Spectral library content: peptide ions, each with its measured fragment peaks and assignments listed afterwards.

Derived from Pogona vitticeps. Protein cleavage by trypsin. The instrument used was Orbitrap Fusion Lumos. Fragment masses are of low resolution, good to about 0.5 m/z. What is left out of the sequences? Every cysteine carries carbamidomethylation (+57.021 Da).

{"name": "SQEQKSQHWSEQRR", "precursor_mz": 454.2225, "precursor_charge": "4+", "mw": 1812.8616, "mz_values": [181.02, 187.12, 216.08, 230.21, 333.45, 338.27, 405.44, 423.93, 428.39, 431.31, 434.24, 436.78, 438.35, 441.25, 445.53, 445.75, 448.11, 450.05, 470.12, 479.39, 485.03, 491.07, 499.87, 522.00, 527.99, 533.81, 556.02, 563.80, 564.80, 570.74, 576.65, 579.57, 598.58, 607.49, 617.23, 662.91, 671.56, 688.38, 735.68, 759.39], "intensity_values": [4, 4, 10, 15, 5, 5, 7, 9, 30, 17, 4, 13, 14, 42, 15, 6, 14, 9, 3, 6, 36, 7, 21, 24, 100, 16, 5, 13, 11, 46, 4, 6, 6, 43, 5, 4, 26, 4, 3, 5], "ion": ["", "", "b2", "y3++", "", "y5++", "", "", "", "y6++", "", "", "", "y3-H2O", "", "", "y10+++", "parent-H2O++++", "", "", "", "", "y7++", "", "", "y12+++", "", "y8++", "", "b9++", "", "", "", "y9++", "", "", "y10++", "b6", "y11++", ""]}
Confidence: confident, 99%

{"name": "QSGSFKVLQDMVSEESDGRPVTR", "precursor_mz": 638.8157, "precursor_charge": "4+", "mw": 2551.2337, "mz_values": [343.33, 489.09, 508.86, 516.26, 524.96, 537.00, 543.98, 546.03, 561.09, 563.39, 573.34, 579.59, 584.50, 597.97, 603.82, 608.36, 611.37, 617.01, 620.95, 630.17, 634.57, 660.46, 666.54, 685.30, 706.44, 714.56, 716.46, 731.57, 757.69, 759.40, 779.99, 789.53, 802.26, 808.63, 830.44, 845.64, 853.66, 910.20, 959.68, 1073.54], "intensity_values": [27, 8, 11, 8, 13, 9, 11, 12, 13, 8, 12, 11, 9, 8, 8, 9, 12, 77, 21, 24, 100, 14, 42, 11, 8, 8, 9, 12, 8, 9, 24, 36, 9, 20, 12, 9, 16, 16, 12, 20], "ion": ["", "b5-H2O", "y9++", "", "", "", "", "b10++", "", "", "y10++", "", "", "", "", "", "b11++ or y5-NH3", "y11++", "", "", "parent-H2O++++", "", "y12++", "y6", "a7", "", "b7-H2O", "", "", "", "y21+++", "y14++", "", "", "b8-NH3", "", "y15++", "y16++", "y17++", "b10-NH3"]}
Confidence: confident, 99%

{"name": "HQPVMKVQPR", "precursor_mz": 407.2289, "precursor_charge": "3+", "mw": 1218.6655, "mz_values": [169.19, 217.39, 249.10, 266.10, 272.21, 329.39, 347.15, 353.82, 360.61, 363.34, 368.25, 375.01, 383.24, 394.64, 398.01, 400.24, 401.24, 427.51, 428.39, 431.13, 438.64, 447.50, 454.41, 462.34, 471.97, 478.01, 492.46, 499.37, 503.98, 533.01, 536.26, 544.93, 552.52, 561.66, 594.35, 600.45, 611.45, 627.38, 758.49, 872.48], "intensity_values": [19, 29, 21, 43, 30, 22, 31, 24, 19, 23, 19, 32, 22, 34, 21, 45, 18, 20, 29, 19, 24, 19, 19, 53, 100, 51, 29, 86, 20, 48, 28, 67, 21, 23, 27, 19, 33, 56, 62, 19], "ion": ["", "", "b2-NH3", "b2", "y2", "", "", "", "", "b3", "", "", "y3-NH3", "", "", "y3", "", "", "", "", "", "", "", "b4", "", "y8++", "", "y4", "", "", "", "", "", "", "", "", "", "y5", "y6", ""]}
Confidence: confident, 99%